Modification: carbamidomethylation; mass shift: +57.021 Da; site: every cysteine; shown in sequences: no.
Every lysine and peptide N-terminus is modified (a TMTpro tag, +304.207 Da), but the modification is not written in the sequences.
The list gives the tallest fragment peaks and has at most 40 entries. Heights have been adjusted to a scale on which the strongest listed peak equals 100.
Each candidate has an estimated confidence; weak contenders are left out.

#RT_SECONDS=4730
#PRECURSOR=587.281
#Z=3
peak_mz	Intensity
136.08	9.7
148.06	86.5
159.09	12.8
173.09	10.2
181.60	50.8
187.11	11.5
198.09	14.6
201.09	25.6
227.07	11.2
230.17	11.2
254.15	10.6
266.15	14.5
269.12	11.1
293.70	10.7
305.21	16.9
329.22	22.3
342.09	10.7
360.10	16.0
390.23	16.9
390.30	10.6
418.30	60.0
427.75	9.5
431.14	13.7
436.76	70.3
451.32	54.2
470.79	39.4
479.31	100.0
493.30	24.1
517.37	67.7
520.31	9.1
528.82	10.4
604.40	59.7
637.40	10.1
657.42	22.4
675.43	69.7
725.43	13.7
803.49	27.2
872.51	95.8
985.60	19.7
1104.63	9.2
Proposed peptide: IVSAQS[Phospho]LAEDDVE [99%]
Formula: C65[13C]7H120N15[15N]2O31P
Bond coverage: 6 of 12
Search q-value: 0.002
From protein: Mitochondrial import receptor subunit TOM20 homolog (Tomm20, Q9DCC8)
Location: 133-145
Organism: Mus musculus
Order not shown by the fragments: S6-V12
Peak identities: 148.06 is y1 +E; 418.30 is b1 +I; 517.37 is b2 +V; 604.40 is b3 +S; 675.43 is b4 +A; 803.49 is b5 +Q; 657.42 is b4-H2O; 872.51 is b6-H3PO4; 985.60 is b7-H3PO4; 390.30 is a1; 173.09 is int. AE-CO; 187.11 is int. VS; 201.09 is int. AE; 342.09 is int. EDD-H2O; 360.10 is int. EDD; 431.14 is int. AEDD; 305.21 is cleaved tag

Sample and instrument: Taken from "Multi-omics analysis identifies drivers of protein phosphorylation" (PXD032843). The sample was sourced from Mus musculus. Sample conditions: strain: Collaborative Cross strains (mixed in multiplex); material: heart; treatment: fasted 6 hours; extract: Fe-NTA phosphopeptide enrichment; multiplexed samples: male and female mice of 58 Collaborative Cross strains plus pooled reference. The digest was prepared with trypsin. Fragmentation was done with HCD.